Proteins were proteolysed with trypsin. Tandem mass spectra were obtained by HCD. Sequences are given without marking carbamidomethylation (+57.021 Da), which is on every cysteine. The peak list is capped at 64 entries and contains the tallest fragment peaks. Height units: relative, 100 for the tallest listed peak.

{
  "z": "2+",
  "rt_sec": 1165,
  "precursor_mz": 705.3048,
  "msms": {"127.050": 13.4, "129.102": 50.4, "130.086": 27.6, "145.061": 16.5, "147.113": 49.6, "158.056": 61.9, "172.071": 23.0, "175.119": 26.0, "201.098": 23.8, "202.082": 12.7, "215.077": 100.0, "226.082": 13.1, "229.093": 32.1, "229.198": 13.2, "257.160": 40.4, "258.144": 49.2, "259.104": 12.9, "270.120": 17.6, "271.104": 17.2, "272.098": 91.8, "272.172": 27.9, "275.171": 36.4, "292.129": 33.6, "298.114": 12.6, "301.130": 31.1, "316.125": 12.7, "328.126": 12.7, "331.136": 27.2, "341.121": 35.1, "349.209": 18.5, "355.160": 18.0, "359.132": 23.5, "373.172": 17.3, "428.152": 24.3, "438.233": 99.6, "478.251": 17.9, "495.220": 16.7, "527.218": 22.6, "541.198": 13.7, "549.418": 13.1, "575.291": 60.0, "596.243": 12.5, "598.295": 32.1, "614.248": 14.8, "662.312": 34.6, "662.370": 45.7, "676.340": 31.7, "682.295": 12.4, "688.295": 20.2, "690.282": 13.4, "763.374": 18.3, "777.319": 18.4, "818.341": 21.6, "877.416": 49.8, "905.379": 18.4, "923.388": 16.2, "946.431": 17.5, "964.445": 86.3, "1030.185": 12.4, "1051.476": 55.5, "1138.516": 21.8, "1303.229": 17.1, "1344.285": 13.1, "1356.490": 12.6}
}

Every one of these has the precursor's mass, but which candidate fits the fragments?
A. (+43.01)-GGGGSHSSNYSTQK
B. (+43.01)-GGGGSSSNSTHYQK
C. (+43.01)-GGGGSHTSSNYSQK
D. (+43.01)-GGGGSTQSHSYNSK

The answer is B. Matching b and y ions: 8 for A, 14 for B, 8 for C and 8 for D.

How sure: 0.99
Peak annotations:
- 127.05: internal GS-18
- 129.10: y1-18
- 130.09: y1-17
- 145.06: internal GS
- 147.11: y1
- 158.06: b2
- 172.07: internal GGG
- 202.08: internal SN
- 215.08: b3
- 257.16: y2-18
- 258.14: y2-17
- 259.10: internal GGGS
- 272.10: b4
- 275.17: y2
- 292.13: internal YQ
- 301.13: internal HY
- 331.14: a5
- 341.12: b5-18
- 359.13: b5
- 428.15: b6-18
- 438.23: y3
- 575.29: y4
- 676.34: y5
- 763.37: y6
- 877.42: y7
- 946.43: y8-18
- 964.45: y8
- 1051.48: y9
- 1138.52: y10